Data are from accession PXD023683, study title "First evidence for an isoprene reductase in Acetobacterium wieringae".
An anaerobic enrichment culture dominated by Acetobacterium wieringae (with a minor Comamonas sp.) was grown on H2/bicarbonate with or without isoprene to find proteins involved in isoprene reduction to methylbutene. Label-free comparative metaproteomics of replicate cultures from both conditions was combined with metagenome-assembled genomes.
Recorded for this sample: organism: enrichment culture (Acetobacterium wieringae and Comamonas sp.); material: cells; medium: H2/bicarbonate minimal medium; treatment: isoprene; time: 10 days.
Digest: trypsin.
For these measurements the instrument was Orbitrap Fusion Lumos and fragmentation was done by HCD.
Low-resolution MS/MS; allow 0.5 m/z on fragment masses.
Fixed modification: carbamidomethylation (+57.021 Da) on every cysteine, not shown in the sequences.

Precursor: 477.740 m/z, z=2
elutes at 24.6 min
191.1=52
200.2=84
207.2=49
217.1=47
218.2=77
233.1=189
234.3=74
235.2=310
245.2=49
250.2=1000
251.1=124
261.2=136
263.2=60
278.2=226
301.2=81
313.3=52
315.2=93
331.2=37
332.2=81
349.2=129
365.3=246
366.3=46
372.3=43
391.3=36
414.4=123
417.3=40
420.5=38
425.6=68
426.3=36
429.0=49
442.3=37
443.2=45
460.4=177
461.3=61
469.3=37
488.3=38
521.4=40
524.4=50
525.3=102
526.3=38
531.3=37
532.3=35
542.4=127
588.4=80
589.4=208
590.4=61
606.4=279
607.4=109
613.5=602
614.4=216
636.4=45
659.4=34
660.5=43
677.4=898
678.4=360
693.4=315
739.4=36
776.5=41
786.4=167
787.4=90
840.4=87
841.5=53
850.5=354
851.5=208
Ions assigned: 218.2 y2 | 365.3 y3 | 606.4 y5 | 677.4 y6 | 840.4 y7 | 278.2 b2 | 349.2 b3 | 590.4 b5 | 200.2 y2-18 | 588.4 y5-18 | 589.4 y5-17 | 659.4 y6-18 | 660.5 y6-17 | 261.2 b2-17 | 331.2 b3-18 | 332.2 b3-17 | 250.2 a2 | 366.3 y3 iso1 | 607.4 y5 iso1 | 678.4 y6 iso1 | 841.5 y7 iso1
Putative peptide: NYAQIM(ox)AK
Confidence: confident
Modified residues: oxidation on M6
Monoisotopic mass: 953.4641 Da
Share of listed intensity explained: 49%
Cleavages seen: 5 of 7